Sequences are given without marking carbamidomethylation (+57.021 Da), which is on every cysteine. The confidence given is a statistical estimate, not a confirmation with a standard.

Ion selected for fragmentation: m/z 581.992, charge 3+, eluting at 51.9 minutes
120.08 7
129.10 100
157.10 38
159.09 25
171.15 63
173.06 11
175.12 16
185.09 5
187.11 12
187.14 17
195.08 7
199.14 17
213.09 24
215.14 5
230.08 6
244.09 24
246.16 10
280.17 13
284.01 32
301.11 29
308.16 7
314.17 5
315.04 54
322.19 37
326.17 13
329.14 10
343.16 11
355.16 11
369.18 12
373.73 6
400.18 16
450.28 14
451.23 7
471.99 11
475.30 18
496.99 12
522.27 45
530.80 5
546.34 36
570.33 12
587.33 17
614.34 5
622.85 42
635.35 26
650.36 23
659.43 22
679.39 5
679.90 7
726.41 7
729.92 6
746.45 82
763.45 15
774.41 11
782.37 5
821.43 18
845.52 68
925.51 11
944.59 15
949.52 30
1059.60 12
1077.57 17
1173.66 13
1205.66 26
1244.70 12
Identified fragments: 129.10 -> a2; 157.10 -> b2; 171.15 -> int VV-CO; 175.12 -> y1; 187.11 -> int VS; 187.14 -> int TI-CO; 199.14 -> int VV; 215.14 -> int TI; 230.08 -> int ND; 246.16 -> y2; 301.11 -> int AND; 314.17 -> int DVV; 329.14 -> int NDV; 369.18 -> b4-H2O; 373.73 -> y7++; 400.18 -> int ANDV; 475.30 -> y4; 546.34 -> y5; 587.33 -> y11++; 614.34 -> y12-NH3++; 622.85 -> y12++; 659.43 -> y6; 679.39 -> y13++; 679.90 -> y13++ 13C; 729.92 -> y14++; 746.45 -> y7; 782.37 -> b8-H2O; 845.52 -> y8; 944.59 -> y9; 1173.66 -> y11; 1244.70 -> y12
Putative IDs:
  GVETIANDVVSLATKAR (confident, 99%)
Elemental formula: C74H130N22O26
Explained intensity: 55%
From protein: Dihydrolipoyllysine-residue acetyltransferase component of pyruvate dehydrogenase complex, mitochondrial (DLAT, P10515)
Position in protein: 533-549
Measured neutral mass: 1742.954 Da

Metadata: The sample originates from Homo sapiens. Proteins were cut into peptides with trypsin. The technique used to fragment the peptides was HCD.